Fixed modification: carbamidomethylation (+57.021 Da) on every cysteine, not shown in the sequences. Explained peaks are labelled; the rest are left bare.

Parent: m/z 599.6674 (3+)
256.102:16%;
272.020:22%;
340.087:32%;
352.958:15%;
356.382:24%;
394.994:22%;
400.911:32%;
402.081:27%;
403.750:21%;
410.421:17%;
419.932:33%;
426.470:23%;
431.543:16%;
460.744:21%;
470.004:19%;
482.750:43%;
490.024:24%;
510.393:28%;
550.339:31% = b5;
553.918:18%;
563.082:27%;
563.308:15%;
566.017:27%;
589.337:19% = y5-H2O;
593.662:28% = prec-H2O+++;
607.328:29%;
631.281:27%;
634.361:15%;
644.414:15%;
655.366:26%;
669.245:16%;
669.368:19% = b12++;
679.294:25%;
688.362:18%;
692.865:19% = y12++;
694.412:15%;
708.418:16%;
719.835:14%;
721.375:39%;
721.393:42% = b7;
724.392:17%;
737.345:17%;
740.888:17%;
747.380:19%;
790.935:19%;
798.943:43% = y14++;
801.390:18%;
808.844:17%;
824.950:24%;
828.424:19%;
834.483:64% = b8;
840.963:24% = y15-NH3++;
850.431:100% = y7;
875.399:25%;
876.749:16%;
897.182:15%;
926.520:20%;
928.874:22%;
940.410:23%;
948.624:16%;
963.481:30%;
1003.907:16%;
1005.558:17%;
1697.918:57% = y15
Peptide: VTLVHNGIIENFAELK
Reliability: almost certain
Elemental formula: C82H133N21O24; Monoisotopic mass: 1795.9832 Da; Mass error: -1.6 ppm; Matched intensity: 28%; Species: Caulobacter vibrioides

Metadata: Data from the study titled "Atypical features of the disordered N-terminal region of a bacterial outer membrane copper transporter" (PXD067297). Origin (species): Caulobacter vibrioides NA1000. Periplasmic/OM extraction with Zwittergent, FASP digestion with trypsin or trypsin/Glu-C, nanoElute C18 column, timsTOF Pro PASEF, Mascot search. Conditions of this sample: strain: NA1000; medium: PYE. Protease: trypsin. Source instrument: timsTOF Pro.